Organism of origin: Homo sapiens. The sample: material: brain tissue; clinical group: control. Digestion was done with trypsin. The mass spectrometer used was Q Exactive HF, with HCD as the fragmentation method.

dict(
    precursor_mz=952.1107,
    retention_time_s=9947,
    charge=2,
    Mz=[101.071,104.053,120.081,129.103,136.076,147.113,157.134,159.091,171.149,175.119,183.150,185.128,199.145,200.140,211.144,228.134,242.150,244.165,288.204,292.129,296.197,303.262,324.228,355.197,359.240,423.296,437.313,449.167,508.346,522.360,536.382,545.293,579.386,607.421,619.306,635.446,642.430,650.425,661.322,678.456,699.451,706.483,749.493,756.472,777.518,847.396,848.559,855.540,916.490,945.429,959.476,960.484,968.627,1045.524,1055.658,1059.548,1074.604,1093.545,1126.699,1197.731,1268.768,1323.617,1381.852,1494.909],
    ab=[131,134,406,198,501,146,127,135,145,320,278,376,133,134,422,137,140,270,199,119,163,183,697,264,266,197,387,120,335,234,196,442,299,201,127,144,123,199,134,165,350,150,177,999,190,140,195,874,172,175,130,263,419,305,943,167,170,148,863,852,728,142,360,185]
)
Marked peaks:
* 175.119 = y1
* 288.204 = y2
* 359.240 = y3
* 642.430 = y6
* 699.451 = y7
* 756.472 = y8
* 855.540 = y9
* 968.627 = y10
* 1055.658 = y11
* 1126.699 = y12
* 1197.731 = y13
* 1268.768 = y14
* 1381.852 = y15
* 199.145 = b2
* 296.197 = b3
* 522.360 = b5
* 635.446 = b6
* 706.483 = b7
* 777.518 = b8
* 848.559 = b9
* 171.149 = a2
* 157.134 = internal-LA-28
* 183.150 = internal-PI-28
* 185.128 = internal-LA
* 211.144 = internal-PI
* 228.134 = internal-GGL
* 324.228 = internal-PIL
* 423.296 = internal-VPIL
* 437.313 = internal-PILL
* 508.346 = internal-PILLA
* 579.386 = internal-PILLAA
Likeliest peptide: VVPILLAAASLVGGGLIALR
Match probability: 99%
Other possibilities: none
PTMs: none | Monoisotopic mass: 1902.2030 Da | Precursor error: +2.0 ppm | Share of listed intensity explained: 65% | Bonds covered: 15 of 19 | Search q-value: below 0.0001 | Source protein: Synaptic vesicle glycoprotein 2B (SV2B, Q7L1I2) | Position in protein: 654-673 | Protein's organism: Homo sapiens